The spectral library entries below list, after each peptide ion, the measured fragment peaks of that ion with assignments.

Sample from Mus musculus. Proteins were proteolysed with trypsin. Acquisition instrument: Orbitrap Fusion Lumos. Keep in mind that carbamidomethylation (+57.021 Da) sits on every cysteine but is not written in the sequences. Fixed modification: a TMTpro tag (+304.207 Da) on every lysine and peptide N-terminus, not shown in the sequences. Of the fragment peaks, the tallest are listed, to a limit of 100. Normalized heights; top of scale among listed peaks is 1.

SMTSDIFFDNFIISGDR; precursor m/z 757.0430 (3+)
110.071 (0.039)
120.081 (0.434) <F immonium>
136.076 (0.062)
142.086 (0.042)
158.092 (0.028) <y1-NH3>
175.119 (0.155) <y1>
183.113 (0.018) <IS-H2O internal>
183.149 (0.021)
187.108 (0.155)
201.123 (0.046) <IS internal>
211.144 (0.019)
212.103 (0.022)
215.102 (0.037)
215.139 (0.022)
226.118 (0.020)
227.102 (0.021)
228.134 (0.021)
229.100 (0.018)
230.077 (0.041) <DN internal>
230.170 (0.105)
232.177 (0.022)
233.165 (0.024)
234.124 (0.030) <NF-CO internal>
242.150 (0.022)
243.134 (0.043)
262.118 (0.030) <NF internal>
263.102 (0.023) <FD internal>
267.149 (0.059)
270.145 (0.028)
301.113 (0.026)
305.214 (0.109) <cleaved tag>
323.225 (0.053)
328.185 (0.022)
333.155 (0.018)
347.167 (0.030) <y3>
375.202 (0.023) <NFI internal>
376.288 (0.027)
377.145 (0.070) <FDN internal>
388.288 (0.051)
390.304 (0.024)
392.246 (0.088) <b1>
404.283 (0.086)
410.171 (0.023) <FFD internal>
417.173 (0.045) <y4-NH3>
418.298 (0.047)
434.199 (0.140) <y4>
451.320 (0.282)
470.243 (0.024)
496.218 (0.020)
523.286 (0.154) <b2>
524.213 (0.025) <FFDN internal>
530.257 (0.021) <y5-NH3>
531.383 (0.027)
543.240 (0.019)
547.283 (0.202) <y5>
548.372 (0.018)
562.352 (0.024)
564.404 (0.086)
579.378 (0.047)
592.278 (0.024)
597.320 (0.020)
604.362 (0.050)
624.334 (0.085) <b3>
660.370 (0.230) <y6>
663.363 (0.020)
671.280 (0.018)
675.345 (0.041)
678.448 (0.023)
692.462 (0.032)
693.357 (0.046) <b4-H2O>
711.367 (0.038) <b4>
726.362 (0.173)
739.402 (0.025)
741.389 (0.019)
790.372 (0.029)
792.423 (0.115)
807.434 (0.089) <y7>
808.381 (0.035) <b5-H2O>
825.392 (0.026)
826.392 (1.000) <b5>
839.446 (0.067)
840.449 (0.123)
879.524 (0.021)
904.448 (0.032) <y8-NH3>
911.481 (0.030) <a6>
916.548 (0.029)
921.477 (0.193) <y8>
923.465 (0.054)
938.514 (0.042)
939.476 (0.243) <b6>
1019.479 (0.030) <y9-NH3>
1036.503 (0.160) <y9>
1058.548 (0.023) <a7>
1086.543 (0.103) <b7>
1105.568 (0.026)
1166.549 (0.046) <y10-NH3>
1183.571 (0.199) <y10>
1254.658 (0.056)
1313.614 (0.025) <y11-NH3>
1330.639 (0.114) <y11>
Estimated confidence: secure, 99%

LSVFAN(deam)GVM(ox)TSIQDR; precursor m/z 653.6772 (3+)
110.071 (0.279)
120.081 (1.000) <F immonium>
136.076 (0.256)
155.081 (0.059)
157.097 (0.062)
158.092 (0.078) <y1-NH3>
159.092 (0.087)
169.097 (0.058)
169.134 (0.076)
173.128 (0.055)
175.119 (0.434) <y1>
183.149 (0.135)
185.092 (0.060)
197.128 (0.079)
201.123 (0.058)
211.144 (0.072)
212.103 (0.085)
215.139 (0.081)
226.119 (0.094)
227.103 (0.071)
230.170 (0.324)
232.177 (0.076)
243.134 (0.063)
262.151 (0.103)
272.120 (0.074)
290.146 (0.055) <y2>
297.156 (0.083)
305.215 (0.441) <cleaved tag>
312.152 (0.071)
318.112 (0.073)
321.211 (0.073)
323.225 (0.368)
341.146 (0.060)
370.723 (0.089)
376.252 (0.055)
388.288 (0.167)
390.304 (0.181) <a1>
392.247 (0.070)
401.178 (0.082) <y3-NH3>
404.283 (0.076)
406.262 (0.069)
418.205 (0.146) <y3>
418.299 (0.676) <b1>
432.155 (0.059)
442.274 (0.105)
451.320 (0.895)
468.278 (0.087)
475.320 (0.058)
487.321 (0.182) <b2-H2O>
505.331 (0.674) <b2>
507.274 (0.289)
517.367 (0.212)
531.289 (0.133) <y4>
532.342 (0.140)
538.262 (0.244)
548.374 (0.351)
552.368 (0.233)
555.358 (0.119)
576.404 (0.166) <a3>
586.390 (0.235) <b3-H2O>
604.399 (0.965) <b3>
606.342 (0.330)
616.435 (0.184)
618.321 (0.290) <y5>
630.377 (0.089)
648.400 (0.080)
665.452 (0.198)
668.396 (0.058)
674.379 (0.124)
694.445 (0.145)
703.466 (0.100)
714.447 (0.103)
719.368 (0.436) <y6>
719.426 (0.211)
723.473 (0.112) <a4>
732.457 (0.251)
751.468 (0.526) <b4>
775.382 (0.064)
782.332 (0.077)
784.392 (0.080)
796.419 (0.059)
797.453 (0.051)
802.405 (0.505) <y7-CH4SO>
822.505 (0.198) <b5>
848.468 (0.185)
861.509 (0.073)
866.404 (0.173) <y7>
875.587 (0.061)
879.525 (0.072)
897.359 (0.067)
901.473 (0.112) <y8-CH4SO>
958.494 (0.199) <y9-CH4SO>
994.552 (0.120) <b7>
998.406 (0.071)
1012.508 (0.087)
1055.508 (0.070)
1073.523 (0.192) <y10-CH4SO>
1137.518 (0.064) <y10>
1144.559 (0.101) <y11-CH4SO>
1960.009 (0.154)
Estimated confidence: probable, 95%